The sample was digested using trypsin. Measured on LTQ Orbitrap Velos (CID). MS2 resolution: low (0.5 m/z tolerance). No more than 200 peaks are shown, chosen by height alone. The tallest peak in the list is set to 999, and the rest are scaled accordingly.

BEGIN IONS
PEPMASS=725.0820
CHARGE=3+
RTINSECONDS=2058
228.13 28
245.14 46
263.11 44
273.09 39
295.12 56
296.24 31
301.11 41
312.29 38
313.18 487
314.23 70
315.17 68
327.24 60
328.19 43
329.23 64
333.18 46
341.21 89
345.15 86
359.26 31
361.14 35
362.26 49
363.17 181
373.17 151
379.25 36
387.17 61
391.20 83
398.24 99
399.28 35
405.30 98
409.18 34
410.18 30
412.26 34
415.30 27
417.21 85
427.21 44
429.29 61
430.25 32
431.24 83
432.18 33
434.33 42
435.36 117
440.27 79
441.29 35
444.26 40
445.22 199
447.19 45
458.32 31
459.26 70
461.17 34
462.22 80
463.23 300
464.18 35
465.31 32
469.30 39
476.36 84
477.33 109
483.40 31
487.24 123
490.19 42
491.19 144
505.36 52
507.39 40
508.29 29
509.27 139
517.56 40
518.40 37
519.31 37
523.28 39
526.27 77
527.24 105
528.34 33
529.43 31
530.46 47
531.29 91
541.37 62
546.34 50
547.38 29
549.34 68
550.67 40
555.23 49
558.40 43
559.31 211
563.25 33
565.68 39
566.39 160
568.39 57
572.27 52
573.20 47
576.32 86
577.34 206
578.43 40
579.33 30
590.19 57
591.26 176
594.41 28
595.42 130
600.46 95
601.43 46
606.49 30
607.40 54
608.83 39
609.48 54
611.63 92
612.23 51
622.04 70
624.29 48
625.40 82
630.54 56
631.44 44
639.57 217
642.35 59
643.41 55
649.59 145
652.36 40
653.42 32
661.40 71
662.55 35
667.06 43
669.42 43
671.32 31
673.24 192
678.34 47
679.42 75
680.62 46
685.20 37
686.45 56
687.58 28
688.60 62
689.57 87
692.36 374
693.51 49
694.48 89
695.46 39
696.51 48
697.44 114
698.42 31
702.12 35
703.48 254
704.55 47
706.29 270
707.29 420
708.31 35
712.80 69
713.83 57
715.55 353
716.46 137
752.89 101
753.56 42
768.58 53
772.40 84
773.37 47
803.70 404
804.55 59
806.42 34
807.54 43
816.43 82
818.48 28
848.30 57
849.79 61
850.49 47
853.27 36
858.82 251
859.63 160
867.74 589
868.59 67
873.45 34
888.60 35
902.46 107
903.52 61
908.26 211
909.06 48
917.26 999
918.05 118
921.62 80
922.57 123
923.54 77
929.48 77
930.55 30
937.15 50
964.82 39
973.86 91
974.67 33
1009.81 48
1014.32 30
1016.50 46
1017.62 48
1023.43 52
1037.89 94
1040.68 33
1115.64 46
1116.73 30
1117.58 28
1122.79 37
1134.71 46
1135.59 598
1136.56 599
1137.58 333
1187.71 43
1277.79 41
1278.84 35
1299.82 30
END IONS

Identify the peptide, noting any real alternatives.
VGAIVQTVKPEQTQKPAPPGK
Confidence in the match: 99%

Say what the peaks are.
917.26 -> y17(2+), 867.74 -> y16(2+), 313.18 -> a4, 803.70 -> y15(2+), 692.36 -> y20(3+), 703.48 -> y13(2+), 639.57 -> y12(2+), 673.24 -> y19(3+), 591.26 -> y11(2+), 566.39 -> y6, 649.59 -> y18(3+), 752.89 -> y14(2+), 398.24 -> y4, 1037.89 -> y20(2+), 973.86 -> y18(2+), 341.21 -> b4, 694.48 -> y7, 440.27 -> b5, 568.39 -> b6, 669.42 -> b7, 301.11 -> y3, 695.46 -> y7 13C, 399.28 -> y4 13C, 228.13 -> b3

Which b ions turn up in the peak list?
b3, b4, b5, b6 and b7.

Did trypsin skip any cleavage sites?
No missed sites.